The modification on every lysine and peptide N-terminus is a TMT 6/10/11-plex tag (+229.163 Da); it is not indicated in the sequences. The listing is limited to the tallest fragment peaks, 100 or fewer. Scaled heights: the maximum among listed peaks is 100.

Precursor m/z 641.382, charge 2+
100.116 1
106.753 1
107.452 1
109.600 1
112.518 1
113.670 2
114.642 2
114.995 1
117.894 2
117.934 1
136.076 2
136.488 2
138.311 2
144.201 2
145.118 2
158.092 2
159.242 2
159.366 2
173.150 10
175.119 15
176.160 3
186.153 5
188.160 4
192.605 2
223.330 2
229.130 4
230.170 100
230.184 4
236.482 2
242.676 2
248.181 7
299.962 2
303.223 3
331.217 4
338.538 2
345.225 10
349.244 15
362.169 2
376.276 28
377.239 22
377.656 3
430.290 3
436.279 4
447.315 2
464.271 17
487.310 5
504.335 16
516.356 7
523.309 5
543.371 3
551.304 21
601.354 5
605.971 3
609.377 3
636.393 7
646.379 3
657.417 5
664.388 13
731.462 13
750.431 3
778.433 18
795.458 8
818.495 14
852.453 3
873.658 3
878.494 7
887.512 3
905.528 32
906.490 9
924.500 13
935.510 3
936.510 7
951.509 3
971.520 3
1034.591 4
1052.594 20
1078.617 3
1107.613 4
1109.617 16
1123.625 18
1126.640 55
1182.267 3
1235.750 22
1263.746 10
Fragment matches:
- y1 +K, 376.28
- y2 +Q, 504.34
- y4 +LN, 731.46
- y5 +S, 818.50
- y6 +S, 905.53
- b1 +F, 377.24
- b2 +S, 464.27
- b3 +S, 551.30
- b4 +L, 664.39
- b5 +N, 778.43
- b6 +Q, 906.49
- y2-NH3, 487.31
- y3-NH3, 601.35
- y6-H2O, 887.51
- b4-H2O, 646.38
- a1, 349.24
- a2, 436.28
- a3, 523.31
- a4, 636.39
- a5, 750.43
- a6, 878.49
- whole tag, 230.17
Top hit: FSSLNQK
Chance of being right: 95%
Close rivals: nothing close
Bonds covered: 6 of 6 | Species: Canis lupus

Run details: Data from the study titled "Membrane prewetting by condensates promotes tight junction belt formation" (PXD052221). The sample material stems from Canis lupus familiaris. Conditions of this sample: strain: MDCK-II. Peptides were produced with trypsin as the protease. Run on Orbitrap Fusion Lumos.